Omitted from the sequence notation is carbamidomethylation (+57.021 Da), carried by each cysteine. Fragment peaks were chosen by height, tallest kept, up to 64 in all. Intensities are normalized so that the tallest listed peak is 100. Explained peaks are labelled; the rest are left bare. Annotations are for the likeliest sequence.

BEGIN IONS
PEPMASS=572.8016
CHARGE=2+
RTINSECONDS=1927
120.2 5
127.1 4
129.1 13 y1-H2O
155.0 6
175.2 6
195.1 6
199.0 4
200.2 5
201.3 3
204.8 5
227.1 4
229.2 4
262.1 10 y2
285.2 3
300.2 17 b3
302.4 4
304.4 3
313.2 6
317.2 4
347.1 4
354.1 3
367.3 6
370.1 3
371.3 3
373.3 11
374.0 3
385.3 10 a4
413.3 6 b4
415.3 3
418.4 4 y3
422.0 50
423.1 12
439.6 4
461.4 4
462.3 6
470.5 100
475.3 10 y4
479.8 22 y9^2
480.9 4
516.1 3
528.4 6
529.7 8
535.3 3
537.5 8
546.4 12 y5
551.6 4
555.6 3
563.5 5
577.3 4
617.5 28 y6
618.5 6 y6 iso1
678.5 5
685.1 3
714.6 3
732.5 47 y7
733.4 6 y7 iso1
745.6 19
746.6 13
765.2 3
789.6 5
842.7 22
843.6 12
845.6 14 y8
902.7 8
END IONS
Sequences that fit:
1) ADLLDAAGRDK [almost certain]
Mods: none | Calculated mass: 1143.5884 Da | Precursor mass error: +0.2 ppm | Explained intensity: 32% | Backbone bonds with an ion: 8 of 10 | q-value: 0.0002 | Measured neutral mass: 1143.589 Da

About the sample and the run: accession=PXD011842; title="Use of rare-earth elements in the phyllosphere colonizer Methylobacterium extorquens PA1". Organism(s): Methylorubrum extorquens PA1. Recorded for this sample: strain: PA1; material: bacterial cells. The peptides come from proteins digested with trypsin. MS2 spectra: HCD, acquired on Orbitrap Fusion. Low-resolution MS/MS; allow 0.5 m/z on fragment masses.